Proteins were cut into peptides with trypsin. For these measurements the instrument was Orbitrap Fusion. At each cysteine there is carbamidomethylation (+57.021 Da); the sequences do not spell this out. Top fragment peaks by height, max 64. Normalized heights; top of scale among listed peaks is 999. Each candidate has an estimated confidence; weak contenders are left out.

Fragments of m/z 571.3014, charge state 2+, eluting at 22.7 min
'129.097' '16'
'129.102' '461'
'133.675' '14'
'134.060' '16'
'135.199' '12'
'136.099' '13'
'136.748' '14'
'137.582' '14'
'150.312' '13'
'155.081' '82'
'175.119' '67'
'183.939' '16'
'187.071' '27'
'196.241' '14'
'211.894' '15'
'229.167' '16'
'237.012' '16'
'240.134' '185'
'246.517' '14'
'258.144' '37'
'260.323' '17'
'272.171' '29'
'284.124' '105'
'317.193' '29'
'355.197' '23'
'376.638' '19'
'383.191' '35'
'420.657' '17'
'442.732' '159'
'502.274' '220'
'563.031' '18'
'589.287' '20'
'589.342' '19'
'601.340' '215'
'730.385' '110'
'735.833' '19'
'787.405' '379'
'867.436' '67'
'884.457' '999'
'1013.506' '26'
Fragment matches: 155.081: internal PG; 175.119: y1; 187.071: internal GE; 240.134: b2-H2O; 258.144: b2; 284.124: internal EPG; 317.193: y3; 355.197: b3; 383.191: internal PGEV; 442.732: y9++; 502.274: y5; 601.340: y6; 730.385: y7; 787.405: y8; 867.436: y9-NH3; 884.457: y9; 1013.506: y10
Likeliest peptide: KEPGEVGQAAR (almost certain)
Calculated mass: 1140.5887 Da; Precursor error: -0.4 ppm; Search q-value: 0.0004; Neutral mass: 1140.588 Da